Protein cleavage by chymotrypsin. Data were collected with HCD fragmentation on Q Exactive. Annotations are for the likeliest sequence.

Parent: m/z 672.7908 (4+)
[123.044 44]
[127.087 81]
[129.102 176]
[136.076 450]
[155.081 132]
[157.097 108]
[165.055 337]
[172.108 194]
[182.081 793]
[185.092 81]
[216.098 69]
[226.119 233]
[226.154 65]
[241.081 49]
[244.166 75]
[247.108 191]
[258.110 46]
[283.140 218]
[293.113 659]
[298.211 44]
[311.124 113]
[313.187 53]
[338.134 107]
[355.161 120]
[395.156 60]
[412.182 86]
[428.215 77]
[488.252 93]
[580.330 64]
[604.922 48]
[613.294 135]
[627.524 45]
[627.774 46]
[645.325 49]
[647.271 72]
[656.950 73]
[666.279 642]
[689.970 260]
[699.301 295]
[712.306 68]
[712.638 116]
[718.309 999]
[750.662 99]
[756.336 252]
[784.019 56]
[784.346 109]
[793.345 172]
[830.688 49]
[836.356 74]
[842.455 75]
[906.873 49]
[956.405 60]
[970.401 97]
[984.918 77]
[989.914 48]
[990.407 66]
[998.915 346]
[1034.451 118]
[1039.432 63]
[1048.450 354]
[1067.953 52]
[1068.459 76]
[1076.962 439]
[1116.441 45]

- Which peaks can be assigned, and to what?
  182.081 [y1 +Y], 311.124 [y2 +E], 185.092 [b2 +SP], 313.187 [b3 +K], 157.097 [b3++], 428.215 [b4 +D], 613.294 [b6 +GQ], 1116.441 [b10], 970.401 [b17++], 647.271 [b17+++], 998.915 [b18++ +G], 666.279 [b18+++], 1048.450 [b19++ +V], 699.301 [b19+++], 1076.962 [b20++ +G], 718.309 [b20+++], 750.662 [b21+++ +P], 793.345 [b22+++ +Q], 836.356 [b23+++ +E], 293.113 [y2-H2O], 990.407 [b18-NH3++], 1067.953 [b20-H2O++], 127.087 [internal GP-CO], 155.081 [internal GP], 226.119 [internal QP], 226.154 [internal PK], 258.110 [internal QE], 283.140 [internal GQP], 355.161 [internal PQE], 412.182 [internal GPQE], 136.076 [imm Y], 1068.459 [b20-H2O++ isotope]

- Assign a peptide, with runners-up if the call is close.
  1. SPKDGQPC(+57.02)MDHDRQTGEGVGPQEY (confidence 99%)

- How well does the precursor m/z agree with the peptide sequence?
  The calculated m/z equals 672.7908; accordingly, the error equals 0.0 ppm.